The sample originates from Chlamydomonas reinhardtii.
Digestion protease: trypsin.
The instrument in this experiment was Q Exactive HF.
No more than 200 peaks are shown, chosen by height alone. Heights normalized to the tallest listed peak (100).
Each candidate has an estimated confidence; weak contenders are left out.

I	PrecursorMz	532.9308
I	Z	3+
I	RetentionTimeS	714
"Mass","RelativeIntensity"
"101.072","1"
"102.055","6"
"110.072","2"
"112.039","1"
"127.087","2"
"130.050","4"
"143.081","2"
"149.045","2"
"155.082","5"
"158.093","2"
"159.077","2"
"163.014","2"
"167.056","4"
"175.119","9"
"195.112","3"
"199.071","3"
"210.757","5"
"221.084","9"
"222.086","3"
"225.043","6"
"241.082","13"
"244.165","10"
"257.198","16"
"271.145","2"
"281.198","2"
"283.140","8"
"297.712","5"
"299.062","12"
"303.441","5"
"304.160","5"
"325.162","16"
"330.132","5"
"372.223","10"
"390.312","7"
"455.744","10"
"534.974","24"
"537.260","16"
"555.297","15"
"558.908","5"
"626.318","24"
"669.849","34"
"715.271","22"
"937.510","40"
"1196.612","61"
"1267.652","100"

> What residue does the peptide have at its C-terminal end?
Arginine, symbol R.

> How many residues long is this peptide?
14 residues long.

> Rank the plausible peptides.
[Acetyl]-SEAASAQHAEEIRR [very strong, 99%]

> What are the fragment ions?
- imm(Q), 101.072
- a1, 102.055
- imm(H), 110.072
- b1, 130.050
- internal AA, 143.081
- y1-17, 158.093
- internal AS, 159.077
- y1, 175.119
- b2-18, 241.082
- b3, 330.132
- y7(2+), 455.744
- y9(2+), 555.297
- y12(2+), 669.849
- y10, 1196.612
- y11, 1267.652